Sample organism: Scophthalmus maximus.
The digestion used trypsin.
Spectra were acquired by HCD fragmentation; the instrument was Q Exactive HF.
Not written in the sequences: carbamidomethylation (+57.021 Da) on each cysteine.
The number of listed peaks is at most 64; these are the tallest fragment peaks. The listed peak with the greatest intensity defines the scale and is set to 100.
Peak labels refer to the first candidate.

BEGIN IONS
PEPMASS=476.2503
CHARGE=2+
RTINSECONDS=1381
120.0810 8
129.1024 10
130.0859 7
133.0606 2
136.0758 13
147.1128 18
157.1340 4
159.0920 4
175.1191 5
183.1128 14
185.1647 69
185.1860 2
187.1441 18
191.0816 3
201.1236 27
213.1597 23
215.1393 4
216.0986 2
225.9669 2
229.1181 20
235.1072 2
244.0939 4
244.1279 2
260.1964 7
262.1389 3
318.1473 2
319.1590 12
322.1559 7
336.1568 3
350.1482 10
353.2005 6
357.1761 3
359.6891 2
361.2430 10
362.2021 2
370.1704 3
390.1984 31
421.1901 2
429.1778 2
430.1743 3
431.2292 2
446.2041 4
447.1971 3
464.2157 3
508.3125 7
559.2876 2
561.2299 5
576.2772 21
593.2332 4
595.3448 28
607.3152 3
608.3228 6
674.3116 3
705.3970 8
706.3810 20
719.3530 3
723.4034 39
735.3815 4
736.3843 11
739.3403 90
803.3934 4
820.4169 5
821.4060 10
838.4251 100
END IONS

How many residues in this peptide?
Residues: 8.

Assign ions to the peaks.
129.1024 = y1-H2O, 130.0859 = y1-NH3, 136.0758 = immonium Y, 147.1128 = y1, 159.0920 = immonium W, 185.1647 = a2, 213.1597 = b2, 244.0939 = int. AGD, 244.1279 = y2-H2O, 262.1389 = y2, 319.1590 = y3, 322.1559 = int. YW-CO, 350.1482 = int. YW, 370.1704 = y6++, 390.1984 = y4, 421.1901 = int. YWA, 430.1743 = int. WAGD, 576.2772 = y5, 739.3403 = y6

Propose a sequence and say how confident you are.
1. IVYWAGDK (prob. 0.99)
Likely also present: LDQSFTIK, charge 2, m/z 476.26; its peaks: 229.1181 = b2, 260.1964 = y2, 357.1761 = b3, 361.2430 = y3, 508.3125 = y4, 595.3448 = y5, 723.4034 = y6, 838.4251 = y7